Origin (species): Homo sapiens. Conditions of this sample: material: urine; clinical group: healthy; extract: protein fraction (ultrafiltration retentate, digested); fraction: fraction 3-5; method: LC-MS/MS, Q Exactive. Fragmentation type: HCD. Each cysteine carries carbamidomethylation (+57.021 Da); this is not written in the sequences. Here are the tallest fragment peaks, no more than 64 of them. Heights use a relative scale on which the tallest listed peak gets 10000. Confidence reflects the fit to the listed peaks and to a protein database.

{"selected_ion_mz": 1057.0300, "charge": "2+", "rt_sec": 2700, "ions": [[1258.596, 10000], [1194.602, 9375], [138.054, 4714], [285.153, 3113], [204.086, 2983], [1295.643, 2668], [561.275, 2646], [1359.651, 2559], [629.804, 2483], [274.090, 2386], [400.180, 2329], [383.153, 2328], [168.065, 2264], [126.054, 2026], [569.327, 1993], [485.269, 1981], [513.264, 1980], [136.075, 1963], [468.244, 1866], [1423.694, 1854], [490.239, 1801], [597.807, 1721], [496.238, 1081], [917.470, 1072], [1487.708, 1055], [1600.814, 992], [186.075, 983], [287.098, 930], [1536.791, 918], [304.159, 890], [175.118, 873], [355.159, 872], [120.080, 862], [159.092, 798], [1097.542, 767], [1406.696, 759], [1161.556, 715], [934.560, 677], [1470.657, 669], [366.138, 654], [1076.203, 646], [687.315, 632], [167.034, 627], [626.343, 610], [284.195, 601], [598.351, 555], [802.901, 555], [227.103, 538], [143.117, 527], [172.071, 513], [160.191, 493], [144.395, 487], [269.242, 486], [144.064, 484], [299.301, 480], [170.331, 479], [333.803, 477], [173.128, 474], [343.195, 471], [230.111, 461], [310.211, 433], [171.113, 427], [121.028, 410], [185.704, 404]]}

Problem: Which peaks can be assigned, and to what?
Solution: 175.12 y(1)+; 304.16 y(2)+; 490.24 y(3)+; 561.28 y(4)+; 917.47 y(7)+; 1161.56 y(9)+; 1258.60 y(10)+; 629.80 y(10)++; 1359.65 y(11)+; 1487.71 y(12)+; 1600.81 y(13)+; 400.18 b(4)+; 513.26 b(5)+; 626.34 b(6)+; 1097.54 y(9)-CH4SO+; 1194.60 y(10)-CH4SO+; 597.81 y(10)-CH4SO++; 1295.64 y(11)-CH4SO+; 1470.66 y(12)-NH3+; 1536.79 y(13)-CH4SO+; 383.15 b(4)-NH3+; 496.24 b(5)-NH3+; 485.27 a(5)+; 598.35 a(6)+; 284.20 int GLL; 285.15 int NGL; 287.10 int DNG; 343.20 int LQT; 159.09 imm. W

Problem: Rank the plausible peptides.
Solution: {"LDNGLLQTPPM[Oxidation]GWLAWER": 0.99}

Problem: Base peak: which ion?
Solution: The peak at m/z 1258.596 is y(10)+: the last 10 residues (PPMGWLAWER), charge 1+.

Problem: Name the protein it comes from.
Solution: Alpha-N-acetylgalactosaminidase (NAGA, P17050), residues 18 to 35.

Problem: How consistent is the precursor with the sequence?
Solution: Since the calculated m/z is 1057.0304, the error works out to -0.4 ppm.